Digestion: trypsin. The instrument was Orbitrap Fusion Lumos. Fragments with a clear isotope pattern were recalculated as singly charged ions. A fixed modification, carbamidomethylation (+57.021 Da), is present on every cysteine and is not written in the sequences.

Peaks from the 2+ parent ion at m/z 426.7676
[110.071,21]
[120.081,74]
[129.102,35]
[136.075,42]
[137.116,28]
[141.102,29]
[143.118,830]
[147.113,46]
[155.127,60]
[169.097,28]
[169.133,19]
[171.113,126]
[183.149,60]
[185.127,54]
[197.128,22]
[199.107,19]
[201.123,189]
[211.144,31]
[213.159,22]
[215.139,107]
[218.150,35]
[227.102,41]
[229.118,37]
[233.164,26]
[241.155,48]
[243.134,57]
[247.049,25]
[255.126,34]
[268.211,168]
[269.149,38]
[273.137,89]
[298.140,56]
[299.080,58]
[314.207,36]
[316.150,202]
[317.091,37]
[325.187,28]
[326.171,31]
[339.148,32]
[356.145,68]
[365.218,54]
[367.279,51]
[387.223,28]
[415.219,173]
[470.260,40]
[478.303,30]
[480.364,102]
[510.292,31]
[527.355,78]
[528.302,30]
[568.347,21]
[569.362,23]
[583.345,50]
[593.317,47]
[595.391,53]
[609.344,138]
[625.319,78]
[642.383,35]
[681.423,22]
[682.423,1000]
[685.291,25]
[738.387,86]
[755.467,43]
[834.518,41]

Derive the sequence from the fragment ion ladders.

The precursor has m/z 426.7676 and charge 2+, which gives a neutral mass of 851.521 Da.

y series read C-terminus first; origin at water plus a proton (19.018):
y1 155.127: +136.109 = K(+8.01)
y2 268.211: +113.084 = L/I
y3 367.279: +99.068 = V
y4 480.364: +113.085 = L/I
y5 595.391: +115.027 = D
y6 682.423: +87.032 = S
Last y ion to whole peptide (MH+): 170.10 = maybe A + V, or G + L/I; order not shown

Partial sequence: {170.10}SDLVLK(+8.01). Each L may be isoleucine.

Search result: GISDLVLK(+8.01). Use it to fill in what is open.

170.10 Da is GI, whose residues add up to 170.106.
The peptide's calculated mass is 851.521 Da.

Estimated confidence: 0.99
Peak assignments: y1-H2O at 137.116; a2 at 143.118; y1 at 155.127; b2 at 171.113; int(IS) at 201.123; int(LV) at 213.159; int(DL) at 229.118; y2 at 268.211; int(ISD-H2O) at 298.140; int(ISD) at 316.150; y3 at 367.279; int(SDLV) at 415.219; y4 at 480.364; y5 at 595.391; y6 at 682.423